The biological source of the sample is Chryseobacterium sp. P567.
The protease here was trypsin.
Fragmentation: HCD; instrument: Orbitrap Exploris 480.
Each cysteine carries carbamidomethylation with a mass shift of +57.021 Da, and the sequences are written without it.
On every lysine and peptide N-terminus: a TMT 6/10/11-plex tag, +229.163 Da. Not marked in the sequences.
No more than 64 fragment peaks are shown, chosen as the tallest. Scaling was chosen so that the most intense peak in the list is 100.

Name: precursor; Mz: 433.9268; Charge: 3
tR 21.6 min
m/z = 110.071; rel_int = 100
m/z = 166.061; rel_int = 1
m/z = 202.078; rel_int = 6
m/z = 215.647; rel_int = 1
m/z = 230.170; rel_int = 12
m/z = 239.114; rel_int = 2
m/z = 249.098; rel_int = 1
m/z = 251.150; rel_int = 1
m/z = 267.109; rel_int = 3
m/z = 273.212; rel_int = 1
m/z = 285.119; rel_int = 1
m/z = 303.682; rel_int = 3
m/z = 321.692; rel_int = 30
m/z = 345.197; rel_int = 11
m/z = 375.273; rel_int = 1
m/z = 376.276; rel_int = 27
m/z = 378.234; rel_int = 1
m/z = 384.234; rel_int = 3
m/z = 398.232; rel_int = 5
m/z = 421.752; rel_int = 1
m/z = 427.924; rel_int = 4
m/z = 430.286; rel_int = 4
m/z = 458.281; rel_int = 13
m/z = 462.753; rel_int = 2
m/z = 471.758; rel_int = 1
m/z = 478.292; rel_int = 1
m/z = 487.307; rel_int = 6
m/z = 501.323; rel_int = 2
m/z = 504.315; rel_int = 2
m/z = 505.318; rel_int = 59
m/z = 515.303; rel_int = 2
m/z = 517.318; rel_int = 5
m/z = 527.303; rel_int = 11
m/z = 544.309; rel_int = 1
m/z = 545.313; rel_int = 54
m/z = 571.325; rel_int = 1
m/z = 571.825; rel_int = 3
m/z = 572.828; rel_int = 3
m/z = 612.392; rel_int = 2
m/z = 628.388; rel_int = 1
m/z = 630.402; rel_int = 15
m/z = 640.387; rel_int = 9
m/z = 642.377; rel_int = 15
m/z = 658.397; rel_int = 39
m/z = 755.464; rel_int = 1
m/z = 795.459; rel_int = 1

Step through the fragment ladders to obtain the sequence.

The precursor, m/z 433.9268 with charge state 3+, has neutral mass 1298.759 Da.

With water plus a proton (19.018) as the starting point, the y ladder from the C-terminus reads:
y1 376.276: +357.258 = K(+229.16)
y2 505.318: +129.042 = E
y3 642.377: +137.059 = H
y4 755.464: +113.087 = L/I
Gap from the last y ion to MH+: 544.30 = a gap consistent with E + W, after taking off the terminal +229.16

b-ion ladder, read starting at the N-terminus, from a single proton (1.007):
b1 345.197: +344.190 = D with the terminal +229.16
b2 458.281: +113.084 = L/I
b3 545.313: +87.032 = S
b4 658.397: +113.084 = L/I
b5 795.459: +137.062 = H
Going from the last b ion to the whole peptide (MH+ minus water): 486.30 = a gap consistent with E + K(+229.16)

Match = DISLHEK, mass (calc.) = 1298.760 Da. The masses do not tell L from I, so that choice is not read from the ladders.

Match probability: 99%
Interpreted peaks:
* 110.071 = imm(H)
* 230.170 = cleaved tag
* 239.114 = HE-CO internal
* 249.098 = HE-H2O internal
* 251.150 = LH internal
* 267.109 = HE internal
* 321.692 = y3²⁺
* 345.197 = b1
* 376.276 = y1
* 378.234 = y4²⁺
* 398.232 = b5²⁺
* 421.752 = y5²⁺
* 427.924 = precursor-H2O³⁺
* 430.286 = a2
* 458.281 = b2
* 462.753 = b6²⁺
* 478.292 = y6²⁺
* 487.307 = y2-H2O
* 505.318 = y2
* 517.318 = a3
* 527.303 = b3-H2O
* 545.313 = b3
* 630.402 = a4
* 640.387 = b4-H2O
* 642.377 = y3
* 658.397 = b4
* 755.464 = y4
* 795.459 = b5